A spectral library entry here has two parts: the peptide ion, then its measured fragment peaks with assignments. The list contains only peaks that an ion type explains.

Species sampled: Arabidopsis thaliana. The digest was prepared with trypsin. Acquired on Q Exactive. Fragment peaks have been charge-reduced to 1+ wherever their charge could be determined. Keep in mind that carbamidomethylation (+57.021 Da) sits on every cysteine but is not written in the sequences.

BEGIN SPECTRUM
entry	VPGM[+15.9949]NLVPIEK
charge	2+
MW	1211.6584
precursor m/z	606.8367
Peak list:
- 84.045 Th, 12 immonium E-H2O
- 84.081 Th, 20 immonium K-NH3
- 86.097 Th, 100 immonium L/I
- 102.055 Th, 9 immonium E
- 129.102 Th, 50 y1-H2O
- 130.086 Th, 16 y1-NH3
- 147.112 Th, 28 y1
- 197.127 Th, 9 b2
- 258.145 Th, 11 y2-H2O
- 276.155 Th, 14 y2
- 486.292 Th, 46 y4
- 574.832 Th, 15 prec-CH4SO^2+
- 585.351 Th, 14 y5
- 611.286 Th, 5 b6-NH3
- 628.313 Th, 7 b6
- 699.387 Th, 6 a7
- 727.383 Th, 17 b7
- 812.480 Th, 7 y7
- 1113.592 Th, 45 y10
END SPECTRUM
Certainty: 0.99

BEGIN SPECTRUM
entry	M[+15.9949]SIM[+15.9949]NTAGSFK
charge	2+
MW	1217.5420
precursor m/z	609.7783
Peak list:
- 86.097 Th, 77 immonium L/I
- 120.080 Th, 12 immonium F
- 129.102 Th, 100 y1-H2O
- 130.086 Th, 17 y1-NH3
- 147.113 Th, 32 y1
- 207.079 Th, 17 a2
- 216.098 Th, 16 AGS internal
- 235.076 Th, 20 b2
- 348.161 Th, 14 b3
- 509.269 Th, 9 y5
- 724.356 Th, 18 y7
- 807.403 Th, 19 y8-CH4SO
- 871.397 Th, 35 y8
- 984.481 Th, 12 y9
- 1053.504 Th, 36 y10-H2O
END SPECTRUM
Certainty: 0.99

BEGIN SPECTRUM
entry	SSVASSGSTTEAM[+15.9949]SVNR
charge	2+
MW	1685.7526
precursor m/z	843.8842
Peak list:
- 256.129 Th, 92 b3-H2O
- 274.139 Th, 59 b3
- 289.163 Th, 19 y2
- 345.177 Th, 43 b4
- 693.332 Th, 58 y6
- 923.416 Th, 34 y8
- 1024.470 Th, 61 y9
- 1111.509 Th, 42 y10
- 1168.530 Th, 74 y11
- 1255.553 Th, 50 y12
- 1342.588 Th, 100 y13
- 1413.625 Th, 31 y14
END SPECTRUM
Certainty: 0.99

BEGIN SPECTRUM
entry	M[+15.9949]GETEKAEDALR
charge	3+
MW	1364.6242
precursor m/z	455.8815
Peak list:
- 102.055 Th, 34 immonium E
- 141.066 Th, 16 b2-CH4SO
- 175.119 Th, 69 y1
- 205.064 Th, 19 b2
- 270.109 Th, 16 b3-CH4SO
- 288.203 Th, 37 y2
- 359.239 Th, 48 y3
- 474.268 Th, 72 y4
- 516.768 Th, 30 y9^2+
- 603.311 Th, 91 y5
- 609.800 Th, 31 y11^2+
- 674.350 Th, 100 y6
- 802.438 Th, 51 y7
END SPECTRUM
Certainty: 0.99

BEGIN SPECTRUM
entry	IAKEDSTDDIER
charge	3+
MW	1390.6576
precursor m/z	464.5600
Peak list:
- 157.134 Th, 39 a2
- 175.119 Th, 78 y1
- 304.161 Th, 40 y2
- 417.245 Th, 43 y3
- 532.271 Th, 100 y4
- 639.796 Th, 38 y11^2+
- 647.297 Th, 94 y5
- 1079.456 Th, 26 y9
END SPECTRUM
Certainty: 0.99